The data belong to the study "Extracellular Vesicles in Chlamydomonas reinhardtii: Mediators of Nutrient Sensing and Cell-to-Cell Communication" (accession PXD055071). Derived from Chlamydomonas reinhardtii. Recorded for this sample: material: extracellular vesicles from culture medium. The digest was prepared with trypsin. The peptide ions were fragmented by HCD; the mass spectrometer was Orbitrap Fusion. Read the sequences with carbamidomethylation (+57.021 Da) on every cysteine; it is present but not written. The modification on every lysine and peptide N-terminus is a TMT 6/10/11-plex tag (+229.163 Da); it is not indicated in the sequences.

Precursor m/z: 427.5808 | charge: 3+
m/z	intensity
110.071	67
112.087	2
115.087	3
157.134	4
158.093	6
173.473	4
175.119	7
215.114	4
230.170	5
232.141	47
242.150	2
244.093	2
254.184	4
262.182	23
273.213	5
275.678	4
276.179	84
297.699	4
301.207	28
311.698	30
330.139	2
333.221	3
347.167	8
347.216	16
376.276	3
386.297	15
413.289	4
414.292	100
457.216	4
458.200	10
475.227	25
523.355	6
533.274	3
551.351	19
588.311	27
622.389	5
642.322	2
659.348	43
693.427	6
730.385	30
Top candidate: AIHAAIQDGR - 99%
Modifications: only the fixed ones | Monoisotopic mass: 1279.7200 Da | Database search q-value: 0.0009 | Source protein: phosphoribosylglycinamide formyltransferase 1 (CHLRE_12g550700v5, A0A2K3D664) | Protein's organism: Chlamydomonas reinhardtii | Order not shown by the fragments: none
Labelled peaks:
110.071	67	immonium H
112.087	2	immonium R-NH3
115.087	3	?
157.134	4	?
158.093	6	y1-NH3
173.473	4	?
175.119	7	y1
215.114	4	y2-NH3
230.170	5	cleaved tag
232.141	47	y2
242.150	2	int IQ
244.093	2	int QD
254.184	4	?
262.182	23	?
273.213	5	a1
275.678	4	?
276.179	84	b3 2+
297.699	4	?
301.207	28	b1
311.698	30	b4 2+
330.139	2	y3-NH3
333.221	3	?
347.167	8	y3
347.216	16	b5 2+
376.276	3	?
386.297	15	a2
413.289	4	?
414.292	100	b2
457.216	4	y4-H2O
458.200	10	y4-NH3
475.227	25	y4
523.355	6	a3
533.274	3	?
551.351	19	b3
588.311	27	y5
622.389	5	b4
642.322	2	y6-NH3
659.348	43	y6
693.427	6	b5
730.385	30	y7